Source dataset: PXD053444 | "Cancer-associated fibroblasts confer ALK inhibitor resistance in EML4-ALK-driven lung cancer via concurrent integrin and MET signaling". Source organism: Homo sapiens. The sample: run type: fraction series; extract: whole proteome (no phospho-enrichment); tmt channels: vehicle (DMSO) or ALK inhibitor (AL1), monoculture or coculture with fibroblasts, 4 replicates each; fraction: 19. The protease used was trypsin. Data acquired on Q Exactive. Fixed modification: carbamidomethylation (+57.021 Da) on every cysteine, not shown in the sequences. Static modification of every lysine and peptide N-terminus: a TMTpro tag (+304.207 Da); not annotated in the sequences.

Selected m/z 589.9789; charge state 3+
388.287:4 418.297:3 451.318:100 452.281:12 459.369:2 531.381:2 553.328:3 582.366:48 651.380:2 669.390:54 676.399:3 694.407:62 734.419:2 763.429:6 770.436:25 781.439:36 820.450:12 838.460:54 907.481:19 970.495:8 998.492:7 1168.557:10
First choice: FELSGCTSMK
Match probability: 0.99
Formula: C64[13C]14H128N14[15N]4O23S2; Calculated monoisotopic mass: 1766.9192 Da; Precursor error: -2.5 ppm; Intensity explained: 83%; Bonds covered: 7 of 9; Protein match: CCN family member 2 (CCN2, P29279); Order not fixed by the main ion series: E2-L3, S8-M9
Interpreted peaks:
y1: 451.318
b1: 452.281
a2: 553.328
y3-H2O: 651.380
y3: 669.390
b3-H2O: 676.399
b3: 694.407
b4-H2O: 763.429
y4: 770.436
b4: 781.439
b5-H2O: 820.450
b5: 838.460
a6: 970.495
b6: 998.492
b8-H2O: 1168.557